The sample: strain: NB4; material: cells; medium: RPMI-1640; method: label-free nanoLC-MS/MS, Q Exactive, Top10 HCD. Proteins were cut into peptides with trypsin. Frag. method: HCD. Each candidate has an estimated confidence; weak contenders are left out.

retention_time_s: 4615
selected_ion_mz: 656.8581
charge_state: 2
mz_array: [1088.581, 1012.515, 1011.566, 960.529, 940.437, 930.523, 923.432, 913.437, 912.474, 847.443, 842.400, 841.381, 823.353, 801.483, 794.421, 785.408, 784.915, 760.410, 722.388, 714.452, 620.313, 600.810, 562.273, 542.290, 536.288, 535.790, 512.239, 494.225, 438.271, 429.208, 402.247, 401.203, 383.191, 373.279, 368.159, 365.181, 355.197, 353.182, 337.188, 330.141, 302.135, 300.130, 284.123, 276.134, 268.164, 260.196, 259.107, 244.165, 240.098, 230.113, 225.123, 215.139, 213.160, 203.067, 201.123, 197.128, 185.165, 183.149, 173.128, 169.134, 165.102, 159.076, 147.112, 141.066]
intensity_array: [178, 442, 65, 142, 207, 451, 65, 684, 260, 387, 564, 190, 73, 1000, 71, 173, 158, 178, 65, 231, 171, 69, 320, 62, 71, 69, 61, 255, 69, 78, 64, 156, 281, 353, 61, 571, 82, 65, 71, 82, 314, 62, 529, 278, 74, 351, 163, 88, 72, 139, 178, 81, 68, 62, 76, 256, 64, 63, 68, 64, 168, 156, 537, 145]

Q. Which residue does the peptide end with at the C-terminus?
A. K, that is, lysine.

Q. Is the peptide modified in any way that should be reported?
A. Yes, the peptide carries cyclisation to pyroglutamate on the N-terminus.

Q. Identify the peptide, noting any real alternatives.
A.
  (-17.03)-QLGTESNQVLIK (prob. 0.99)

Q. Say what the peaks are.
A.
int(GT-H2O): 141.066
y1: 147.112
int(GT): 159.076
int(VL-CO): 185.165
a2: 197.128
int(VL): 213.160
b2: 225.123
y2: 260.196
int(SNQ): 330.141
a4: 355.197
b4-H2O: 365.181
y3: 373.279
b4: 383.191
int(LGTE): 401.203
int(SNQV): 429.208
b5-H2O: 494.225
b5: 512.239
y10-H2O(2+): 535.790
y10-NH3(2+): 536.288
y6: 714.452
y7: 801.483
b8-H2O: 823.353
y8: 930.523
b9: 940.437
y10: 1088.581

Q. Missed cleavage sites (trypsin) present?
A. Zero missed sites.

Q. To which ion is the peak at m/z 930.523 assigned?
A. What appears at m/z 930.523 is y8, namely the last 8 residues (ESNQVLIK), charge 1+.